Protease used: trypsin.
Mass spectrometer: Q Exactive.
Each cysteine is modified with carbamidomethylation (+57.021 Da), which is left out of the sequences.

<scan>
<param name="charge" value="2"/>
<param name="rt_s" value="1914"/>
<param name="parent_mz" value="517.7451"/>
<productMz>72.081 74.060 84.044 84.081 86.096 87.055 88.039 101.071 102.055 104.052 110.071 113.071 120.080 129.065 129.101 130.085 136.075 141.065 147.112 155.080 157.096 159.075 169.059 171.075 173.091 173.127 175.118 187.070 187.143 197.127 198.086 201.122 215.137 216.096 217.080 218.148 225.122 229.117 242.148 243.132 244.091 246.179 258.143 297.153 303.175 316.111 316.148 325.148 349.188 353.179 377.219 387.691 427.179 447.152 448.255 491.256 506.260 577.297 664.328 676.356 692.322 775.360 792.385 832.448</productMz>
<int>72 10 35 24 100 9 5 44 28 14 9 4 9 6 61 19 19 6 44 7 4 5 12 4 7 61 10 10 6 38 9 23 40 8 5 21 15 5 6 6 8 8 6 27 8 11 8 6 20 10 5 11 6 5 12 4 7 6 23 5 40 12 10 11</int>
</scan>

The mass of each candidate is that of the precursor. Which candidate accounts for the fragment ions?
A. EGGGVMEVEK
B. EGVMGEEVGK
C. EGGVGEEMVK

Candidate C: EGGVGEEMVK. Compare the matched b and y ions: 3 for A, 2 for B and 7 for C.

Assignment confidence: secure
Identified fragments:
72.08  imm V
84.04  imm E-H2O
84.08  imm K-NH3
102.06  a1
104.05  imm M
129.10  y1-H2O
130.09  y1-NH3
147.11  y1
159.08  a2
169.06  b2-H2O
187.07  b2
216.10  a3
244.09  b3
246.18  y2
316.11  GEE internal
325.15  b4-H2O
377.22  y3
447.15  GEEM internal
506.26  y4
692.32  y6